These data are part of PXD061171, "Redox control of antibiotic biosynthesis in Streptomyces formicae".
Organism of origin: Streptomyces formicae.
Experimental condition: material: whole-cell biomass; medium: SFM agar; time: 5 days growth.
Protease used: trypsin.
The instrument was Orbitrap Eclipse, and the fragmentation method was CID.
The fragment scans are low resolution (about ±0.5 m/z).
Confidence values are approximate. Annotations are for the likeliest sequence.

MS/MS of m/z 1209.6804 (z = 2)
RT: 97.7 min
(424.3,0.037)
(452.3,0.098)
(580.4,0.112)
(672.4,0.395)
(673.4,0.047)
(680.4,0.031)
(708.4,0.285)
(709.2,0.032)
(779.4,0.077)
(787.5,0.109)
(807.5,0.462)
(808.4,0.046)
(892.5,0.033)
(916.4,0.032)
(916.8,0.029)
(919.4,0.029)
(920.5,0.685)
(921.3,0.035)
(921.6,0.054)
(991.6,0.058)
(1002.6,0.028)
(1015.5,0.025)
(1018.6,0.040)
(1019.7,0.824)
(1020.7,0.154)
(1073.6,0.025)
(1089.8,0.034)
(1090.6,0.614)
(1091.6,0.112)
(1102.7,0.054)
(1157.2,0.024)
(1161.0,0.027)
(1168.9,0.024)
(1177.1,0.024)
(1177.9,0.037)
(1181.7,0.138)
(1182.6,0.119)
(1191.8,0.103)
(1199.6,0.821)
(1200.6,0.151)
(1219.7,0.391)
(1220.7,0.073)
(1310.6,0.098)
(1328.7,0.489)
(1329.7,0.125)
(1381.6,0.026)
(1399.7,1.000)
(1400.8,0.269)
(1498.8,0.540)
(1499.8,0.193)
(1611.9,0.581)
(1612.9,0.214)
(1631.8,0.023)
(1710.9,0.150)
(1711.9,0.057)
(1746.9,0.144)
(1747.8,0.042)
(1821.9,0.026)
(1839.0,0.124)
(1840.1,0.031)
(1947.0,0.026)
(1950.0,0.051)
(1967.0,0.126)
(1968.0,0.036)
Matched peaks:
672.4: y(6)
787.5: y(7)
916.4: y(8)
1015.5: y(9)
1102.7: y(10)
1199.6: y(11)
1328.7: y(12)
1399.7: y(13)
1498.8: y(14)
1611.9: y(15)
1710.9: y(16)
1839.0: y(17)
1967.0: y(18)
452.3: b(1)
580.4: b(2)
708.4: b(3)
807.5: b(4)
920.5: b(5)
1019.7: b(6)
1090.6: b(7)
1219.7: b(8)
1631.8: b(12)
1746.9: b(13)
1947.0: b(15)
1181.7: y(11)-H2O
1310.6: y(12)-H2O
1381.6: y(13)-H2O
1821.9: y(17)-NH3
1950.0: y(18)-NH3
1002.6: b(6)-NH3
1073.6: b(7)-NH3
424.3: a(1)
680.4: a(3)
779.4: a(4)
892.5: a(5)
991.6: a(6)
1191.8: a(8)
673.4: y(6) 13C
808.4: b(4) 13C
1020.7: b(6) 13C
1091.6: b(7) 13C
1220.7: b(8) 13C
1329.7: y(12) 13C
1400.8: y(13) 13C
1499.8: y(14) 13C
1612.9: y(15) 13C
1711.9: y(16) 13C
1747.8: b(13) 13C
1840.1: y(17) 13C
1968.0: y(18) 13C
Interpretation: [TMTpro]-FQQVLVAEPSVEDSIAILR, 99%
Chemical formula: C103[13C]7H181N25[15N]2O33
Share of listed intensity explained: 94%
Backbone bonds with an ion: 14 of 18
Source protein: Chaperone protein ClpB (clpB, A0A291QCB4)
Residues: 335-353
Species: Streptomyces formicae
Precursor neutral mass: 2417.346 Da
Residues the ladder does not order: S14-I15, A16-R19